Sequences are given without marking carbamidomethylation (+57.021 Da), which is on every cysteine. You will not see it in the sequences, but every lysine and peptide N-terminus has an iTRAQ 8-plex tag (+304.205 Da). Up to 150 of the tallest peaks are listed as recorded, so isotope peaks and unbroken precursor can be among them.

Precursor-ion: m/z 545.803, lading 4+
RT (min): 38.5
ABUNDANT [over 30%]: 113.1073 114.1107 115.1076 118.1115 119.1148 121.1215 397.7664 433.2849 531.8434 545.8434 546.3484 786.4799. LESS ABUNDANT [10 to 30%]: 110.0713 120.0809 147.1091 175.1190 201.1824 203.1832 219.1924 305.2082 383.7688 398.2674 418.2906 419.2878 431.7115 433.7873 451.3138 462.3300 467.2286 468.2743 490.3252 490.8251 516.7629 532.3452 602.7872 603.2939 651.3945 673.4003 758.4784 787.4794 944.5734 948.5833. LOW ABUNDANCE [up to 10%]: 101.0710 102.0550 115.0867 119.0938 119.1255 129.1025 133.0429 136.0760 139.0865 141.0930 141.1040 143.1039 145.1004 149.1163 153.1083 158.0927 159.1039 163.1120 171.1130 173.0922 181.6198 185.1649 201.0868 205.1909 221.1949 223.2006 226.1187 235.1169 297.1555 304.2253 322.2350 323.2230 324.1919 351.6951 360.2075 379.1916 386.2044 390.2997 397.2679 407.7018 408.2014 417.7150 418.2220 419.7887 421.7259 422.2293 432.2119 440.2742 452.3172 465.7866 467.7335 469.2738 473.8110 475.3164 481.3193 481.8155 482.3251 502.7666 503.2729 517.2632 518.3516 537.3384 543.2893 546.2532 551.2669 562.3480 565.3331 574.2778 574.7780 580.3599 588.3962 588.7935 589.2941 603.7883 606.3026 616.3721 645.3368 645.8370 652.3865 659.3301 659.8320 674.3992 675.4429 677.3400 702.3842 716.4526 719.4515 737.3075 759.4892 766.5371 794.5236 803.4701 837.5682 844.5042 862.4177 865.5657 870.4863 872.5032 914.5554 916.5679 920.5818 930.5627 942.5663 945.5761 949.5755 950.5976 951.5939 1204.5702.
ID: YPHCAVN[+0.9840]GLLVAEK 99%
Molecular formula: C84[13C]14H158N24[15N]2O27S
Calculated mass: 2179.1921 Da
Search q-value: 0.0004
Ion assignments:
  451.3138 y1
  580.3599 y2
  651.3945 y3
  468.2743 b1
  565.3331 b2
  702.3842 b3
  351.6951 b3²⁺
  862.4177 b4
  431.7115 b4²⁺
  467.2286 b5²⁺
  516.7629 b6²⁺
  574.2778 b7²⁺
  1204.5702 b8
  602.7872 b8²⁺
  659.3301 b9²⁺
  562.3480 y2-H2O
  440.2742 a1
  102.0550 immonium E
  110.0713 immonium H
  133.0429 immonium C(cam)
  136.0760 immonium Y
  113.1073 tag reporter
  114.1107 tag reporter
  115.1076 tag reporter
  118.1115 tag reporter
  119.1148 tag reporter
  121.1215 tag reporter
  432.2119 b4²⁺ M+1
  452.3172 y1 M+1
  467.7335 b5²⁺ M+1
  469.2738 b1 M+1
  517.2632 b6²⁺ M+1
  574.7780 b7²⁺ M+1
  603.2939 b8²⁺ M+1
  659.8320 b9²⁺ M+1

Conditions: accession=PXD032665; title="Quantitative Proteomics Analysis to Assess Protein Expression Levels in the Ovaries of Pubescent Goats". The specimen is from Capra hircus. The sample: strain: Anhui white goat; material: ovary; itraq mix: prepubertal and pubertal ovaries. The enzyme used for digestion was trypsin. MS/MS acquired on Q Exactive HF.